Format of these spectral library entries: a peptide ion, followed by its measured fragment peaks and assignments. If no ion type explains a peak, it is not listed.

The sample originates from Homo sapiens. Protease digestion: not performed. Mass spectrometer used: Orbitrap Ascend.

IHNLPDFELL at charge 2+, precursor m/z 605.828
120.081[999] [F immonium] 966.472[576] [b8] 837.428[106] [b7] 478.277[100] [b4] 132.102[100] [y1]
245.187[75] [y2] 365.194[75] [b3] 483.739[72] [b8(2+)] 690.362[59] [b6] 938.469[51] [a8]
1079.563[51] [b9] 251.151[50] [b2] 348.167[42] [b3-NH3] 949.442[33] [b8-NH3]
Confidence: 0.99